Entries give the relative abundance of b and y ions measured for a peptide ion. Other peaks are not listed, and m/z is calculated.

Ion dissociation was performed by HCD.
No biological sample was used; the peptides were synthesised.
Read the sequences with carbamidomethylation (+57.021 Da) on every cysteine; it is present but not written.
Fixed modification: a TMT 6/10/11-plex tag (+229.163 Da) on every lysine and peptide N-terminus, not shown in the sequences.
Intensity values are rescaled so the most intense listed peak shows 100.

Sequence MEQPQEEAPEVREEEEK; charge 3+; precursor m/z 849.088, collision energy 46
361.211: 63 "b1"
376.276: 30 "y1"
490.253: 100 "b2"
505.318: 17 "y2"
574.311: 11 "y7 2+"
618.312: 86 "b3"
634.361: 11 "y3"
687.359: 3 "y9 2+"
715.365: 5 "b4"
722.878: 4 "y10 2+"
763.404: 7 "y4"
892.446: 11 "y5"
956.451: 3 "b14 2+"
972.466: 13 "b6"
1101.508: 11 "b7"
1147.616: 5 "y7"
1172.546: 4 "b8"
1269.598: 2 "b9"
1373.711: 3 "y9"

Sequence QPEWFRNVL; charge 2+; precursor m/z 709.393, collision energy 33
231.170: 3 "y2"
358.229: 100 "b1"
501.314: 3 "y4"
530.782: 2 "y8 2+"
537.290: 20 "b6 2+"
584.324: 18 "b3"
594.312: 16 "b7 2+"
643.846: 19 "b8 2+"
648.383: 3 "y5"
770.403: 14 "b4"
834.462: 14 "y6"
917.472: 7 "b5"
963.505: 2 "y7"
1060.557: 71 "y8"

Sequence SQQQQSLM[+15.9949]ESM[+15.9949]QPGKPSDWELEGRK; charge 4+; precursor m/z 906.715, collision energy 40
295.203: 28 "y3 2+"
317.202: 18 "b1"
376.276: 35 "y1"
416.266: 31 "y5 2+"
445.261: 40 "b2"
573.319: 63 "b3"
573.827: 100 "y7 2+"
589.398: 26 "y3"
601.677: 3 "y11 3+"
631.341: 5 "y8 2+"
653.035: 41 "y13 3+"
695.721: 4 "y14 3+"
701.378: 70 "b4"
723.383: 51 "y10 2+"
773.744: 4 "y16 3+"
829.437: 55 "b5"
831.525: 13 "y5"
902.012: 14 "y11 2+"
916.469: 68 "b6"
930.523: 16 "y12 2+"
960.568: 5 "y6"
979.049: 98 "y13 2+"
1029.553: 46 "b7"
1043.078: 7 "y14 2+"
1116.596: 4 "y15 2+"
1146.647: 50 "y7"
1176.588: 10 "b8"
1261.674: 7 "y8"
1348.706: 5 "y9"
1445.759: 38 "y10"

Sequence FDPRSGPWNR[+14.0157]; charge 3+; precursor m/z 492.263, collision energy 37
189.135: 3 "y1"
377.239: 4 "b1"
443.736: 1 "y7 2+"
492.266: 100 "b2"
586.310: 1 "y4"
643.331: 2 "y5"
730.363: 5 "y6"

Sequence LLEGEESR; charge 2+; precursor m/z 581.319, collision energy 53
175.119: 85 "y1"
262.151: 97 "y2"
343.254: 100 "b1"
391.194: 16 "y3"
456.338: 39 "b2"
520.236: 2 "y4"
577.258: 16 "y5"
585.381: 28 "b3"
642.402: 21 "b4"
706.300: 4 "y6"
771.445: 7 "b5"
819.384: 4 "y7"

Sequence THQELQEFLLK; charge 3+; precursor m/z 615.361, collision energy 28
298.671: 6 "b3 2+"
301.726: 1 "y3 2+"
363.193: 32 "b4 2+"
376.276: 44 "y1"
419.735: 26 "b5 2+"
468.277: 7 "b2"
483.764: 49 "b6 2+"
489.360: 70 "y2"
503.810: 2 "y6 2+"
548.285: 100 "b7 2+"
596.335: 4 "b3"
602.444: 37 "y3"
621.819: 55 "b8 2+"
678.361: 15 "b9 2+"
725.378: 7 "b4"
734.904: 2 "b10 2+"
749.512: 21 "y4"
838.462: 10 "b5"
878.555: 13 "y5"
966.521: 3 "b6"
1006.613: 5 "y6"
1095.563: 3 "b7"

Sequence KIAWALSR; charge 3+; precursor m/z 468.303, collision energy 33
175.119: 65 "y1"
262.151: 4 "y2"
294.218: 33 "b1 2+"
350.760: 29 "b2 2+"
375.235: 5 "y3"
386.278: 48 "b3 2+"
446.272: 17 "y4"
479.318: 49 "b4 2+"
514.836: 100 "b5 2+"
571.379: 43 "b6 2+"
614.895: 41 "b7 2+"
632.352: 25 "y5"
703.389: 22 "y6"
771.549: 3 "b3"
816.473: 15 "y7"
1028.666: 2 "b5"

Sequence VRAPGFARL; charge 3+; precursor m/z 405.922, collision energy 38
132.102: 7 "y1"
243.174: 100 "b2 2+"
253.658: 2 "y4 2+"
278.692: 7 "b3 2+"
288.203: 4 "y2"
327.218: 4 "b4 2+"
329.239: 47 "b1"
330.695: 15 "y6 2+"
355.729: 27 "b5 2+"
359.240: 19 "y3"
429.263: 36 "b6 2+"
444.264: 3 "y8 2+"
464.782: 24 "b7 2+"
485.340: 3 "b2"
506.309: 21 "y4"
563.330: 69 "y5"
660.383: 43 "y6"
710.451: 2 "b5"
731.420: 12 "y7"
857.519: 3 "b6"
928.557: 1 "b7"

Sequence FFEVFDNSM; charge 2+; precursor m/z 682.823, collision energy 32
150.058: 13 "y1"
237.090: 13 "y2"
377.239: 8 "b1"
524.307: 12 "b2"
653.350: 77 "b3"
752.418: 100 "b4"
899.486: 40 "b5"
1014.513: 64 "b6"
1128.556: 21 "b7"
1215.588: 4 "b8"

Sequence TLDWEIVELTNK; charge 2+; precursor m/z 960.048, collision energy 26
376.276: 25 "y1"
444.302: 12 "b2"
490.319: 25 "y2"
559.329: 100 "b3"
591.366: 25 "y3"
704.450: 25 "y4"
745.408: 12 "b4"
833.493: 25 "y5"
874.451: 25 "b5"
932.561: 25 "y6"
987.535: 25 "b6"
1045.646: 25 "y7"
1086.603: 25 "b7"
1174.688: 25 "y8"
1215.646: 25 "b8"
1360.767: 75 "y9"
1475.794: 12 "y10"

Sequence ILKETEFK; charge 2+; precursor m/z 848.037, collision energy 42
343.254: 100 "b1"
376.276: 48 "y1"
456.338: 47 "b2"
523.344: 41 "y2"
586.868: 4 "b6 2+"
652.387: 10 "y3"
676.913: 7 "y7 2+"
753.434: 24 "y4"
813.596: 26 "b3"
882.477: 19 "y5"
942.639: 23 "b4"
1043.687: 7 "b5"
1172.729: 13 "b6"
1239.735: 6 "y6"
1319.797: 3 "b7"
1352.819: 7 "y7"